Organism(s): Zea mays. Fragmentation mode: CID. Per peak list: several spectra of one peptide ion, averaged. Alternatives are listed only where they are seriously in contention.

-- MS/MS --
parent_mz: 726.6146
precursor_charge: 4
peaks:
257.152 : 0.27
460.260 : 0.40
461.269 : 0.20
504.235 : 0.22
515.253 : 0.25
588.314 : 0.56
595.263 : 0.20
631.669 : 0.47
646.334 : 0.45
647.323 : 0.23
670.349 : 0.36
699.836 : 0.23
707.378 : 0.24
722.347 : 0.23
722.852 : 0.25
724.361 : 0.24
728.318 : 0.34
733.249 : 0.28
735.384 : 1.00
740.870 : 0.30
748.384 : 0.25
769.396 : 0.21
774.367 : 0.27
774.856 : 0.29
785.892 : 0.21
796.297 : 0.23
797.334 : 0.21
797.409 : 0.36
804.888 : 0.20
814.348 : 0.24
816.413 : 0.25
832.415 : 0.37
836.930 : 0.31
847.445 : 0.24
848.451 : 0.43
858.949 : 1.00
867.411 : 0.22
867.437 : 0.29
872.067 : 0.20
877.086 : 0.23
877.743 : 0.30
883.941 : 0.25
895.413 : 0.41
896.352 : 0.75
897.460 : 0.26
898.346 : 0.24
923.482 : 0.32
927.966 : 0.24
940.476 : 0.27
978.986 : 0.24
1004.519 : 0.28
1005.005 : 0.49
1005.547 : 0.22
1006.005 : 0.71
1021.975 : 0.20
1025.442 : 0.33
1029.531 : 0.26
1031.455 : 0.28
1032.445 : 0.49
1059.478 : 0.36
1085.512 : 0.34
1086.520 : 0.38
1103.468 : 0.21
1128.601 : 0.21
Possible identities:
1. RGFVQFC[Carbamidomethyl]YEPIKQIIKTC[Carbamidomethyl]MNDQK - almost certain
Modified residues: carbamidomethylation on C7 and carbamidomethylation on C18; Calculated mass: 2902.4292 Da; Backbone bonds with an ion: 11 of 22; Residues the ladder does not order: R1-V4, P10-I14, T17-M19, N20-D21, Q22-K23
Annotated peaks:
460.260 → b4
461.269 → b4 isotope
504.235 → y4
588.314 → b5
670.349 → y16^3
722.347 → precursor-NH3^4
735.384 → b6
858.949 → y14^2
867.411 → a7
877.086 → b21^3
883.941 → b14^2
895.413 → b7
896.352 → y7
923.482 → y15^2
940.476 → b15^2
1004.519 → b16^2
1005.005 → y16^2